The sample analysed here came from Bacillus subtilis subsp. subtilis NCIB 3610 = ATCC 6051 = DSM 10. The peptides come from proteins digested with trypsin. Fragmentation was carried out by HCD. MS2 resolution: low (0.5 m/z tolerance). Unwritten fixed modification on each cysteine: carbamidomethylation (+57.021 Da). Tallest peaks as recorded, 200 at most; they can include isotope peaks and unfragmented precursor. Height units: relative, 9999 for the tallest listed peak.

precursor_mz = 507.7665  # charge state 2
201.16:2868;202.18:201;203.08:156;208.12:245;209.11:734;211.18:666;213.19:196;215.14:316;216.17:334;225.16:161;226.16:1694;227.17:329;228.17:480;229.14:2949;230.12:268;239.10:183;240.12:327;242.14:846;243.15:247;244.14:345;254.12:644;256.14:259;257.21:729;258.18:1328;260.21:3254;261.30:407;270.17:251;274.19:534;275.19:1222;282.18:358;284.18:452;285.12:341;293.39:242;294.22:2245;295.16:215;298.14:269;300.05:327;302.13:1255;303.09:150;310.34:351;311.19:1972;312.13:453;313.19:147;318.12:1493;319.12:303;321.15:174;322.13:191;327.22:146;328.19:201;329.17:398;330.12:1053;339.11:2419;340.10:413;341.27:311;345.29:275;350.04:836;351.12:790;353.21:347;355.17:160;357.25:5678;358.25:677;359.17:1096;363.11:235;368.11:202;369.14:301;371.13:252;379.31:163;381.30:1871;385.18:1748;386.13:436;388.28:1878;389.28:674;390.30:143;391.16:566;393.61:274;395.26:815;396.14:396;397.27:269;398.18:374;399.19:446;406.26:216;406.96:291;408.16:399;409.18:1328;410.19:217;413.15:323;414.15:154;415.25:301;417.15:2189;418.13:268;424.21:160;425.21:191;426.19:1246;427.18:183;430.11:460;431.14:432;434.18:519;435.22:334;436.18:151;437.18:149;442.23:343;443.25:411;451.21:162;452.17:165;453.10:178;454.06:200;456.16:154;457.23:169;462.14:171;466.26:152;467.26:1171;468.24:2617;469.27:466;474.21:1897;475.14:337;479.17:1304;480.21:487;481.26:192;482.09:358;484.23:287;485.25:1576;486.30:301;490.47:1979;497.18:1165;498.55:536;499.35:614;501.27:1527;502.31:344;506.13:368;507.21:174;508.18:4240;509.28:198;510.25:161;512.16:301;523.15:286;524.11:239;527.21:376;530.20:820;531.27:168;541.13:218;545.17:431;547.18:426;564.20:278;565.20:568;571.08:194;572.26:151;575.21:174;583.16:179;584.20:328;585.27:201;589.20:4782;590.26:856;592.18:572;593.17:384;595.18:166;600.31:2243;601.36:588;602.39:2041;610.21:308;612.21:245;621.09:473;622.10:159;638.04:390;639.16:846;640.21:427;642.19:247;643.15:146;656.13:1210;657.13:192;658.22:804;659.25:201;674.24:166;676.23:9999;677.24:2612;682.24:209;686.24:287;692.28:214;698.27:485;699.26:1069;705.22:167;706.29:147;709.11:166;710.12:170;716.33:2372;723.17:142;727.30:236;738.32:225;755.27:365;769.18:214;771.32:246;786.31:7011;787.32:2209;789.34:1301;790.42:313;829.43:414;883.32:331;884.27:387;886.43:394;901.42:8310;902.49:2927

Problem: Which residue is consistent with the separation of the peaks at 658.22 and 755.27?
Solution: It works out to 97.05, which fits proline (P) (residue mass 97.05).

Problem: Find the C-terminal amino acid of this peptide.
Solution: Lysine [K].

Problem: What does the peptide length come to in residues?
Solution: The peptide has 8 residues.

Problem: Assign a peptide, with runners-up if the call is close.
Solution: IDWDQPIK
Estimated probability: 99%

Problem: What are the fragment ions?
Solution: 260.21 [y2]; 357.25 [y3]; 485.25 [y4]; 600.31 [y5]; 786.31 [y6]; 901.42 [y7]; 229.14 [b2]; 415.25 [b3]; 530.20 [b4]; 658.22 [b5]; 755.27 [b6]; 242.14 [y2-H2O]; 468.24 [y4-NH3]; 512.16 [b4-H2O]; 738.32 [b6-NH3]; 201.16 [a2]; 358.25 [y3 iso1]; 469.27 [y4-NH3 iso1]; 486.30 [y4 iso1]; 531.27 [b4 iso1]; 601.36 [y5 iso1]; 659.25 [b5 iso1]; 787.32 [y6 iso1]; 902.49 [y7 iso1]

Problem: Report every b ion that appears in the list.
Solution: b2, b3, b4, b5 and b6.

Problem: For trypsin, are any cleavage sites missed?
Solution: No missed cleavages.

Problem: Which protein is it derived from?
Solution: Sigma-w pathway protein YsdB (ysdB, P94520), residues 115 to 122.